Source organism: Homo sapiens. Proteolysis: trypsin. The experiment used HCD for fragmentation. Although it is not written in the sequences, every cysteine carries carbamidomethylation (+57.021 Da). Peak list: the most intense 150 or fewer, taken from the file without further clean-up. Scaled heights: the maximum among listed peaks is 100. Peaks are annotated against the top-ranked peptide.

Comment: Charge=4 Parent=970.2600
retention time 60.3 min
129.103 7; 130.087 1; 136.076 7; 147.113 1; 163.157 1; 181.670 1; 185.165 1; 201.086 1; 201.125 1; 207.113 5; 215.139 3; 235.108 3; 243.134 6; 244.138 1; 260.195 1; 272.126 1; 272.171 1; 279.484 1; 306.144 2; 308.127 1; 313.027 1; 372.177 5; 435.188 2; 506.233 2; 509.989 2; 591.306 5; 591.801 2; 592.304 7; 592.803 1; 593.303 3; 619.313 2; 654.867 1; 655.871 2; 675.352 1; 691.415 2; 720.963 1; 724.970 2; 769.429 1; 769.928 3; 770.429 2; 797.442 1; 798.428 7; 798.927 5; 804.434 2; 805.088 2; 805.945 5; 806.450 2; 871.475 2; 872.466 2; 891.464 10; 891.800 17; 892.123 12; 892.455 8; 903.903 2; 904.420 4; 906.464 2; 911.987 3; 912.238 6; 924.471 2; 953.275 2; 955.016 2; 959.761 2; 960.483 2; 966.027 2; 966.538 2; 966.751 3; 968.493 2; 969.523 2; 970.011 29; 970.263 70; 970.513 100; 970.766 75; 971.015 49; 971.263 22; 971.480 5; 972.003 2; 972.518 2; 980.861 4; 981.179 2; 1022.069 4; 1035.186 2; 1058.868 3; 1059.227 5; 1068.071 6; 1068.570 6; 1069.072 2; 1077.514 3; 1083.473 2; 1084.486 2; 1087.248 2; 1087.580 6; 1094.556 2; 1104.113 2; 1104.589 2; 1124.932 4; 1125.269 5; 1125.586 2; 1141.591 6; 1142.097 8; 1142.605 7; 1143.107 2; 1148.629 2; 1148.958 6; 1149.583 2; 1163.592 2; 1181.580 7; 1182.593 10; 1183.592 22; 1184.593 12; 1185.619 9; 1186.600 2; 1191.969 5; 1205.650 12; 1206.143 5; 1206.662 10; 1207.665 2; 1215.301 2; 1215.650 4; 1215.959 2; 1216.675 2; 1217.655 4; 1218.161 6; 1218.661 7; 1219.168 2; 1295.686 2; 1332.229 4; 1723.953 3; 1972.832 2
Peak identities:
* 129.103 = y1-H2O+
* 130.087 = y1-NH3+
* 136.076 = imm Y
* 147.113 = y1+
* 207.113 = a2+
* 235.108 = b2+
* 260.195 = y2+
* 272.126 = internal AEA
* 306.144 = b3+
* 435.188 = b4+
* 506.233 = b5+
* 591.306 = y5+
* 619.313 = b6+
* 798.428 = b14++
* 798.927 = b14++ isotope
* 891.464 = b24+++
* 891.800 = b24+++ isotope
* 906.464 = b16-H2O++
* 970.011 = precursor++++
* 970.263 = precursor++++ isotope
* 970.513 = precursor++++ 2nd isotope
* 970.766 = precursor++++ 3rd isotope
* 972.003 = b17++
* 1068.071 = y20++
* 1068.570 = y20++ isotope
* 1069.072 = y20++ 2nd isotope
* 1077.514 = b10+
* 1141.591 = y21++
* 1142.097 = y21++ isotope
* 1142.605 = y21++ 2nd isotope
* 1143.107 = y21++ 3rd isotope
* 1205.650 = y11+
* 1206.662 = y11+ isotope
* 1207.665 = y11+ 2nd isotope
Interpretation: AYAEALKENSYVKKFSIVGTRSNDPVAYALAEMLK selected as M+1, 0.40; alternatively AYAEALKENSYVKKFSIVGTRSN[Deamidated]DPVAYALAEMLK, 0.25; alternatively AYAEALKEN[Deamidated]SYVKKFSIVGTRSNDPVAYALAEMLK, 0.25
Protein: Tropomodulin-1 (TMOD1, P28289); Protein positions: 215-249; Taxon: Homo sapiens; Measured neutral mass: 3877.011 Da (M+1 peak)